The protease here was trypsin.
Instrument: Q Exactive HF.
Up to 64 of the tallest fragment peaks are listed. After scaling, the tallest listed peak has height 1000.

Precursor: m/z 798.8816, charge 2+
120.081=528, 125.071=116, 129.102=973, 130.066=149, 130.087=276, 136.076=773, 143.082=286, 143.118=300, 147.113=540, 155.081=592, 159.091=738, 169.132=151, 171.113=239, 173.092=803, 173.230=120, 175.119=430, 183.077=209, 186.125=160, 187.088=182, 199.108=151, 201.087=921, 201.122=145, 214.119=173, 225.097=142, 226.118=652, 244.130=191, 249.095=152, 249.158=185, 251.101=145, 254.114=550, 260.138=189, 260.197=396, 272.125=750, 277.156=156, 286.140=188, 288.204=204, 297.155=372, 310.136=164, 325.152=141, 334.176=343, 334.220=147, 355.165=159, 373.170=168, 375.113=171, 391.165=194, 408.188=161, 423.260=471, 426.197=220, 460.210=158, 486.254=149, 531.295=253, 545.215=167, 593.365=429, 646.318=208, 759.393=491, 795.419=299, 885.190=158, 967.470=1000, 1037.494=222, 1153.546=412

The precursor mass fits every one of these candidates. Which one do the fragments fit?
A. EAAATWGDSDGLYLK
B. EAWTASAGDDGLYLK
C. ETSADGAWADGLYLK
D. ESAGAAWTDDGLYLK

EAAATWGDSDGLYLK, listed as A. Ion types: b and y; matched: 9 for A, 5 for B, 4 for C and 4 for D.

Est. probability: 99%
Explained peaks: 129.102: y1-H2O | 130.087: y1-NH3 | 136.076: Imm-Y | 143.082: internal-AA | 143.118: internal-GL-CO | 147.113: y1 | 159.091: Imm-W | 171.113: internal-GL | 173.092: a2 | 183.077: b2-H2O | 201.087: b2 | 214.119: internal-AAA | 244.130: a3 | 249.158: internal-LY-CO | 254.114: b3-H2O | 260.197: y2 | 272.125: b3 | 277.156: internal-LY | 286.140: internal-DGL | 325.152: b4-H2O | 334.176: internal-GLY | 373.170: internal-SDGL | 375.113: internal-GDSD | 423.260: y3 | 426.197: b5-H2O | 593.365: y5 | 795.419: y7 | 967.470: y9 | 1153.546: y10